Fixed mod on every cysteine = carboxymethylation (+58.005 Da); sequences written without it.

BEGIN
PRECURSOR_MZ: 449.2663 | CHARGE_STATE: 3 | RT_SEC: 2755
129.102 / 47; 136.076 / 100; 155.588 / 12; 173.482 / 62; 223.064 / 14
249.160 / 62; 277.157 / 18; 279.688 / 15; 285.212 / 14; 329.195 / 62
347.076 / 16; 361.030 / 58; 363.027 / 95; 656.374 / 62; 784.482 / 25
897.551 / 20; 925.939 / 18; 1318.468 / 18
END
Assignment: YLATLKDVIPGR - 0.90
Precursor mass error: +0.4 ppm
Explained intensity: 49%
From protein: Uncharacterized protein (MEDL_7520, A0A8S3QCA1)
Residues: 779-790
Protein's organism: Mytilus edulis
Measured neutral mass: 1344.777 Da
Marked peaks:
ion	m/z
imm Y	136.08
y(6)+	656.37
y(3)+	329.20
a(2)+	249.16
y(7)+	784.48
y(8)+	897.55
b(2)+	277.16

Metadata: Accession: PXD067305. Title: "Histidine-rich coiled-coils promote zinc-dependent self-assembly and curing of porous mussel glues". This sample is of Mytilus edulis origin. enzyme=trypsin. What were the spectra measured on? Orbitrap Fusion.